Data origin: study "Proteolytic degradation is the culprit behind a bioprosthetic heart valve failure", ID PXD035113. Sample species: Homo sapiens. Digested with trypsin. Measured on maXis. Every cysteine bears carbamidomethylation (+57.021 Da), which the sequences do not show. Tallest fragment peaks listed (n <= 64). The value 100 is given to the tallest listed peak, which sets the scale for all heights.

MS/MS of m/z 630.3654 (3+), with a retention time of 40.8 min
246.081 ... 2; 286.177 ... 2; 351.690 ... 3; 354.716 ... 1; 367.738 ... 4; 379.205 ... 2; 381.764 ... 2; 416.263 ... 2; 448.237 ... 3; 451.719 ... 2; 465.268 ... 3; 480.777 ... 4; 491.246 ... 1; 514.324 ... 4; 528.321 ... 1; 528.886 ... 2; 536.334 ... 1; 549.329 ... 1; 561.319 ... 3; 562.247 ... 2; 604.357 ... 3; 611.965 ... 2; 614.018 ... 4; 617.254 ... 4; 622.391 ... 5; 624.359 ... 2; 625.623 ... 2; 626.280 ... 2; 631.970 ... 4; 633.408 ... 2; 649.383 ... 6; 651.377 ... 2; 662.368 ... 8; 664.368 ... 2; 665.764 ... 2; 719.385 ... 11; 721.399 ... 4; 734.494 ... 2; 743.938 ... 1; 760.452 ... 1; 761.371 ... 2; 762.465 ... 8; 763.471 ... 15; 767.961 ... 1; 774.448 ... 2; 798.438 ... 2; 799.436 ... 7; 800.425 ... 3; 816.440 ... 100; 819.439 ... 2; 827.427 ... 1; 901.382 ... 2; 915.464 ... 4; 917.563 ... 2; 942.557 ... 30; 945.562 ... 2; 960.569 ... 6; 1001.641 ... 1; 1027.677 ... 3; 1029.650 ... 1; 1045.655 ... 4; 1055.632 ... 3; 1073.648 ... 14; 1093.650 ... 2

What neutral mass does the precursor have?
Evaluating 3 × (m/z − 1.00728) gives 1888.074 Da.

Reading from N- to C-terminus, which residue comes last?
R, that is, arginine.

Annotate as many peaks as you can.
448.237 y3 +CLR; 561.319 y4 +L; 662.368 y5 +T; 719.385 y6 +G; 816.440 y7 +P; 465.268 y8(2+) +L; 649.383 b5; 762.465 b6 +L; 960.569 b8 +PT; 1073.648 b9 +L; 351.690 y6-NH3(2+); 798.438 y7-H2O; 942.557 b8-H2O; 1055.632 b9-H2O; 528.321 b9-H2O(2+); 1045.655 a9; 624.359 p-H2O(3+)

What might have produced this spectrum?
LWLHVLPTLPGTLCLR (prob. 99%)